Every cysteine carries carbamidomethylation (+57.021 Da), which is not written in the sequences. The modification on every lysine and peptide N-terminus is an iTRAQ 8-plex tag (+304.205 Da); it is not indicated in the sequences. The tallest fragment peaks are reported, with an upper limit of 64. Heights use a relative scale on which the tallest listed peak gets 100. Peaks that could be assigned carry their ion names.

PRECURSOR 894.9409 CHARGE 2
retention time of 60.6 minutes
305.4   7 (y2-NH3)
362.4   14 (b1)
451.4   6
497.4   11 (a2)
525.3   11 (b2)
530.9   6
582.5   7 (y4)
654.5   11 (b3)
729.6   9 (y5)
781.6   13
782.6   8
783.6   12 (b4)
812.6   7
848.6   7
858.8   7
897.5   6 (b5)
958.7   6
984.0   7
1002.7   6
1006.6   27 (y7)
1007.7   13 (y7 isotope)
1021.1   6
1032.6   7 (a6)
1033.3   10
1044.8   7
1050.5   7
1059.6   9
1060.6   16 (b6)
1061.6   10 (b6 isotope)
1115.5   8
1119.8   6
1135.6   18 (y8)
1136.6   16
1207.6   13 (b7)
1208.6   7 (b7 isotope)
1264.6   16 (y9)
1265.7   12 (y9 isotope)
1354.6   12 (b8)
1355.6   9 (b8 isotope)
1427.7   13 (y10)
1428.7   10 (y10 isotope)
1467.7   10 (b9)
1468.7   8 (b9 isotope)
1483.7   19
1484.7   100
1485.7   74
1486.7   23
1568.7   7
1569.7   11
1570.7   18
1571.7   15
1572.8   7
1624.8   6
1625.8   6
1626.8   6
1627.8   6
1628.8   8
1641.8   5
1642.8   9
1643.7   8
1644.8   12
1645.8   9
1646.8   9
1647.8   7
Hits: {"GYEENYFFIFR": "90%"}
Modifications: only the fixed ones
Monoisotopic mass: 1787.8826 Da
Precursor mass error: -8.6 ppm
Matched intensity: 36%

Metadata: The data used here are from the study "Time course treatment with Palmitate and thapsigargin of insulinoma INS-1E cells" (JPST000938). Source species: Rattus rattus. Sample details: material: INS-1E insulinoma cells; strain: INS-1E. Protein cleavage by trypsin. Run on LTQ Orbitrap Velos, fragmented with CID. Fragment masses are of low resolution, good to about 0.5 m/z.